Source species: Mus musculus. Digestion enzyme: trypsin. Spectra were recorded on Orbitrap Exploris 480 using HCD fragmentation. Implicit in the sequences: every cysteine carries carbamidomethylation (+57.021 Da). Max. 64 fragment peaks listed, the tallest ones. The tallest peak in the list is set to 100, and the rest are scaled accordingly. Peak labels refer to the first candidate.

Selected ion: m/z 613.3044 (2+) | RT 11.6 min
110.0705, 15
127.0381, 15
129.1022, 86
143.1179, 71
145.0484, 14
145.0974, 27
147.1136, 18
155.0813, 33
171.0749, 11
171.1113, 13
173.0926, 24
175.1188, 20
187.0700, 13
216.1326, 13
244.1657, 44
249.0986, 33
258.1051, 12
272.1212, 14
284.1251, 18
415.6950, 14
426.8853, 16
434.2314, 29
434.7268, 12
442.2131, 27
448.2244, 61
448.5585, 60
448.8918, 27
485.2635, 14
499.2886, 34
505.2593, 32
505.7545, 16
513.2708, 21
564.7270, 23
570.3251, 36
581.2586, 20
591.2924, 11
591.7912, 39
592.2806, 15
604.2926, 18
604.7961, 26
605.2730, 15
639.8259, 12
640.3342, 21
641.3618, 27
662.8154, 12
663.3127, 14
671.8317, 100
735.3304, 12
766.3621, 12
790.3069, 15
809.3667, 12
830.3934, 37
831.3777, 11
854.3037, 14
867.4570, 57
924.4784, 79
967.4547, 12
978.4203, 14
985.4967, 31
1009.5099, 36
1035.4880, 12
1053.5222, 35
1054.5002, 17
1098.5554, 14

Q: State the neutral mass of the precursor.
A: Taking the proton mass 1.00728 off the m/z and then multiplying by 2 gives 1224.594 Da.

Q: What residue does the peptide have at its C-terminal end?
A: K (lysine).

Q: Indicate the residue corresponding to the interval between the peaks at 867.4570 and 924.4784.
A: Here the gap is 57.0214, a match for glycine (G) with its residue mass of 57.0215.

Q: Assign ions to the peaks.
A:
147.11 → y1 +K
244.17 → y2 +P
499.29 → y5 +GPT
570.33 → y6 +A
641.36 → y7 +A
867.46 → y9 +PE
434.23 → y9^2+
924.48 → y10 +G
1053.52 → y11 +E
173.09 → b2 +AT
129.10 → y1-18
155.08 → b2-18
284.13 → b3-18
145.10 → a2
604.80 → parent-17^2+

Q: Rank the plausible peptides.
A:
1) ATEGPEAAGPTPK: 90%

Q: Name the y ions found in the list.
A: y1, y2, y5, y6, y7, y9, y10 and y11.

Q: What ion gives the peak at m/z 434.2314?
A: That's y9^2+ at m/z 434.2314, in other words the last 9 residues (PEAAGPTPK), charge 2+.

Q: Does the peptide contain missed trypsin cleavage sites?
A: Missed sites: 0.